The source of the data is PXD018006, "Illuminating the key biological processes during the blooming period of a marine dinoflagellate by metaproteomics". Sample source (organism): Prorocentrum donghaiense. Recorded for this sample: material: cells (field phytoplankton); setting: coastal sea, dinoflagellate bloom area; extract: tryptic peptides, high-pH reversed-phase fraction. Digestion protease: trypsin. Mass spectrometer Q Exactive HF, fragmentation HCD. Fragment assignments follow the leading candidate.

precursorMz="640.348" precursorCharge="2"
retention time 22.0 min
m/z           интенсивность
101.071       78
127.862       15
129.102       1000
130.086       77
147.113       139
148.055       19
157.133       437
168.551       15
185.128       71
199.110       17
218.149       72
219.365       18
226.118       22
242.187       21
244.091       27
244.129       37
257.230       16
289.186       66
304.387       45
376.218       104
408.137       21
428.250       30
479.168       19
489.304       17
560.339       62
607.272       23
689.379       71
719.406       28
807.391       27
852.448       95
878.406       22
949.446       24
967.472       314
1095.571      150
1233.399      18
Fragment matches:
- 147.113: y1
- 218.149: y2
- 289.186: y3
- 376.218: y4
- 489.304: y5
- 560.339: y6
- 689.379: y7
- 852.448: y8
- 967.472: y9
- 1095.571: y10
- 185.128: b2
- 428.250: b4
- 129.102: y1-H2O
- 130.086: y1-NH3
- 157.133: a2
- 242.187: int IK
- 244.129: int KD
- 408.137: int DYE
Ranking:
* AIKDYEALSAAK, near certain
Modified residues: none
Share of listed intensity explained: 87%
Backbone bonds with an ion: 10 of 11
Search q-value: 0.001
Observed mass: 1278.681 Da